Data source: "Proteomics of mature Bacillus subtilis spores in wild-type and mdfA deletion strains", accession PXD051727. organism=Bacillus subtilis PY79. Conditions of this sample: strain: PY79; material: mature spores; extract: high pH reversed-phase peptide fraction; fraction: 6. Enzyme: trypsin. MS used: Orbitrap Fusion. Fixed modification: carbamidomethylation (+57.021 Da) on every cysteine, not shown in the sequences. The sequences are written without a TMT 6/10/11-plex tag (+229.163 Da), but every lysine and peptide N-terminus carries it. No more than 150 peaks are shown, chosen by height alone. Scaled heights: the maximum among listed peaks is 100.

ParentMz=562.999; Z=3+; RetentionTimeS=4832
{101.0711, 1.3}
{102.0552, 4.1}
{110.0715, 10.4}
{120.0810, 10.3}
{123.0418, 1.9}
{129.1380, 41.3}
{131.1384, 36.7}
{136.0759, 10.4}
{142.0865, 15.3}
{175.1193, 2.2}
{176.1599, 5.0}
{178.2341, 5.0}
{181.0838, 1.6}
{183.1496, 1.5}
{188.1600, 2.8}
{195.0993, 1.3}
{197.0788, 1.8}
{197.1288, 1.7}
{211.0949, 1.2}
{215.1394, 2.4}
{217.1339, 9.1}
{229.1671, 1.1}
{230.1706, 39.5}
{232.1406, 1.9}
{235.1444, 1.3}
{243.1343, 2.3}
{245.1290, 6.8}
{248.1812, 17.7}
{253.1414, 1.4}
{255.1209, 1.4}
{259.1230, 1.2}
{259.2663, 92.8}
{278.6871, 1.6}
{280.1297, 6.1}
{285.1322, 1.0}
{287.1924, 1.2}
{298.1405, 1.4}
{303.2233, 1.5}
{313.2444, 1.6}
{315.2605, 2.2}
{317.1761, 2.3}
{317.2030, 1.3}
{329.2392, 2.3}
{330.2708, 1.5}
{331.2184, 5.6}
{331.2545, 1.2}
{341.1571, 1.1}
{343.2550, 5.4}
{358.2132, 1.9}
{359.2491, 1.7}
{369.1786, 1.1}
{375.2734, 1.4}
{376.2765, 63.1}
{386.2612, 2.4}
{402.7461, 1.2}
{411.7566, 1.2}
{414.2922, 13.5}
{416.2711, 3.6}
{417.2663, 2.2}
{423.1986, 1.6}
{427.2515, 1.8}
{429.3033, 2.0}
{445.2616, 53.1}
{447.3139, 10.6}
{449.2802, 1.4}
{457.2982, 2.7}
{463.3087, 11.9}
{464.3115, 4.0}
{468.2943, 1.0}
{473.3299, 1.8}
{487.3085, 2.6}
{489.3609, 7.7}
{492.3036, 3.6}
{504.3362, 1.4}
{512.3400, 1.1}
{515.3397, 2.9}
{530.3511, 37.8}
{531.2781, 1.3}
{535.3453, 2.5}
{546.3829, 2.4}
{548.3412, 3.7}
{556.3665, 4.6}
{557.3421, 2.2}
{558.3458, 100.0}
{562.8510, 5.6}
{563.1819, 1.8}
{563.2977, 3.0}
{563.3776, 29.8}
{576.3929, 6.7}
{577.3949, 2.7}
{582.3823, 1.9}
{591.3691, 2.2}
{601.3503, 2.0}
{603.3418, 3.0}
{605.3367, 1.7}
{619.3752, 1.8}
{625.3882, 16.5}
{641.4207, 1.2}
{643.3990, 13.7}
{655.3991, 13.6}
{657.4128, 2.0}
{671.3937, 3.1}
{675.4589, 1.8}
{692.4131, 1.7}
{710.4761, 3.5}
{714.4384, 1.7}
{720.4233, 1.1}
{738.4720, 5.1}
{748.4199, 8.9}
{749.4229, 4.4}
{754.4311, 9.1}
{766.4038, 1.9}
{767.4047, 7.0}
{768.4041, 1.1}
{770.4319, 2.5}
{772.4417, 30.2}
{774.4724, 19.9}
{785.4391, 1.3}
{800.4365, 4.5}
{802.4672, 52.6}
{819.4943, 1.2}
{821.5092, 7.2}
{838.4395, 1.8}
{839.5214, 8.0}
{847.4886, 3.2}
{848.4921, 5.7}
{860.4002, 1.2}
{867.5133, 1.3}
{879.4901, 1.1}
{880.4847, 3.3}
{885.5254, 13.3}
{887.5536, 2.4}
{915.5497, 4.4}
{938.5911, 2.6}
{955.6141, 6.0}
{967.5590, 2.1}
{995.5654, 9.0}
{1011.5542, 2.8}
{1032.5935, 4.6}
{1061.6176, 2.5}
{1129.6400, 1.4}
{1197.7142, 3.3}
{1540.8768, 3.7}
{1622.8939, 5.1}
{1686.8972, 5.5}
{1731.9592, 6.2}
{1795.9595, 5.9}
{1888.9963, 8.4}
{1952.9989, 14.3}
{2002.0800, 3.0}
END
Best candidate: TNIPFLEN[-17.0265]VAK
ID confidence: 75%
Close rivals: other, 25%
Precursor neutral mass: 1685.975 Da
Interpreted peaks:
* 376.2765 = y_1
* 447.3139 = y_2
* 546.3829 = y_3
* 643.3990 = y_4
* 772.4417 = y_5
* 885.5254 = y_6
* 1032.5935 = y_7
* 1129.6400 = y_8
* 331.2184 = b_1
* 445.2616 = b_2
* 558.3458 = b_3
* 655.3991 = b_4
* 802.4672 = b_5
* 915.5497 = b_6
* 359.2491 = y_1-NH3
* 429.3033 = y_2-H2O
* 625.3882 = y_4-H2O
* 754.4311 = y_5-H2O
* 867.5133 = y_6-H2O
* 427.2515 = b_2-H2O
* 785.4391 = b_5-NH3
* 303.2233 = a_1
* 417.2663 = a_2
* 530.3511 = a_3
* 774.4724 = a_5
* 887.5536 = a_6
* 215.1394 = internal-LE-CO
* 217.1339 = internal-PF-CO
* 243.1343 = internal-LE
* 245.1290 = internal-PF
* 358.2132 = internal-IPF
* 102.0552 = imm. E
* 120.0810 = imm. F
* 230.1706 = intact tag
* 129.1380 = tag reporter
* 131.1384 = tag reporter